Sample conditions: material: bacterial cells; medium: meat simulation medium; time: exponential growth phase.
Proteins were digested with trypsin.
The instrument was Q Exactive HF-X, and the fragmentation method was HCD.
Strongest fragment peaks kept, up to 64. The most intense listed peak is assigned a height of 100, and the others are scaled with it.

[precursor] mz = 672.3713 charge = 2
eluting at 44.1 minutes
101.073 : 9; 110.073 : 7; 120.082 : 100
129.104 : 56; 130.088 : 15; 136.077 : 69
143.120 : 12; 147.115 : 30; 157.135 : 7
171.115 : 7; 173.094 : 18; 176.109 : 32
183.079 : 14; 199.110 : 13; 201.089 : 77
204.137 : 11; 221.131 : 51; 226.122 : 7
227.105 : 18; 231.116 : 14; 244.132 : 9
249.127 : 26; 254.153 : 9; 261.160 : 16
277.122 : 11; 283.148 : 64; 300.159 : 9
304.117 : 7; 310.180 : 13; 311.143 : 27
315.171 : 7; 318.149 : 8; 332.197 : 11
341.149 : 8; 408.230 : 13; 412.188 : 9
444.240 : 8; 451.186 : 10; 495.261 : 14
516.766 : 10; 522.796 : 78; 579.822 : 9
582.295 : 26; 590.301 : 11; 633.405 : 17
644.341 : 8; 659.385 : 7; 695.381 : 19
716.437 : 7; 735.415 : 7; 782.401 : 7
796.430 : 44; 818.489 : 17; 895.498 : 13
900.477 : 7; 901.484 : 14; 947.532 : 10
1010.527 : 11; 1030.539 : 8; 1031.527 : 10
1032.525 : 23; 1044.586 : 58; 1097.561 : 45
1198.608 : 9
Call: EAVPENAPILYK, probability 99%
Cleavages seen: 7 of 11; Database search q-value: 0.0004; Observed mass: 1342.728 Da; Stretches of unproven order: E1-A2, N6-A7, P8-L10
Peak labels: {"147.115": "y1", "310.180": "y2", "633.405": "y5", "818.489": "y7", "947.532": "y8", "1044.586": "y9", "522.796": "y9^2", "201.089": "b2", "300.159": "b3", "129.104": "y1-18", "130.088": "y1-17", "183.079": "b2-18", "173.094": "a2", "341.149": "PEN internal", "412.188": "PENA internal", "136.077": "imm Y"}
Apparently also in the isolation window: FTSDVTLSYQGK, charge 2, m/z 673.34; its peaks: y2 204.137, b2 249.127, y3 332.197, b4 451.186, y4 495.261, y5 582.295, y6 695.381, y7 796.430, y8 895.498, y9 1010.527, y10 1097.561, y11 1198.608